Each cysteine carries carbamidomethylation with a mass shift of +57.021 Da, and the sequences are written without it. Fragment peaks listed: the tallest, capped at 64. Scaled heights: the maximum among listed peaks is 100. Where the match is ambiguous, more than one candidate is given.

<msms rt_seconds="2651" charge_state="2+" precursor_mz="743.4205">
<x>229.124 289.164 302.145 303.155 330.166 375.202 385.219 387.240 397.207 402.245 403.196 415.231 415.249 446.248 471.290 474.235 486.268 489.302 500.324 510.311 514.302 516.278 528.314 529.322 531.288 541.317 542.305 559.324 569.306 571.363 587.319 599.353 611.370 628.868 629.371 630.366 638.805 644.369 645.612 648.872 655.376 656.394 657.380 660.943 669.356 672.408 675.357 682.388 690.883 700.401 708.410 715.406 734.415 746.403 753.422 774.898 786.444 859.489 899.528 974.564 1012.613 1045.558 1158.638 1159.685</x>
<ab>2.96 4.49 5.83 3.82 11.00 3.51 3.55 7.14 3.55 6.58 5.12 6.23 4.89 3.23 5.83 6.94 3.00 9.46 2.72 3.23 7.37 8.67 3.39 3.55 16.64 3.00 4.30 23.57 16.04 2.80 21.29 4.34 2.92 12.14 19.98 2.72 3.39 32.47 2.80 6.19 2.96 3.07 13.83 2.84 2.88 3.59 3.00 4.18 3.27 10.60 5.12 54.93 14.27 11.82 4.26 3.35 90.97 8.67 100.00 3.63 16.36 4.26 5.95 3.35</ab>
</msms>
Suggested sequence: ATGPFILAALELNR
How sure: leaning, 70%
Close rivals: ATGPFILAAIELNR (doubtful, 30%)
I/L variants: identical fragment masses.
Precursor neutral mass: 1484.826 Da
What each peak is (top candidate): 899.53 is y(8) | 786.44 is y(7) | 715.41 is y(6) | 644.37 is y(5) | 559.32 is a(6) | 587.32 is b(6) | 531.29 is y(4) | 1012.61 is y(9) | 569.31 is b(6)-H2O | 734.42 is precursor-H2O^2+ | 657.38 is y(12)^2+ | 628.87 is y(11)^2+ | 700.40 is b(7) | 474.24 is b(5) | 402.25 is y(3) | 415.23 is internal-GPFI | 648.87 is y(12)-NH3^2+ | 403.20 is internal-TGPF | 289.16 is y(2) | 753.42 is b(8)-H2O | 682.39 is b(7)-H2O | 672.41 is a(7) | 385.22 is y(3)-NH3 | 1159.69 is y(10)

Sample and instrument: Species: Flavobacterium sp. F52. Sample conditions: strain: DSM2064 (UW101); material: whole cells; medium: minimal A medium with xyloglucan. Enzymatic digestion was performed using trypsin. The data come from Orbitrap Fusion.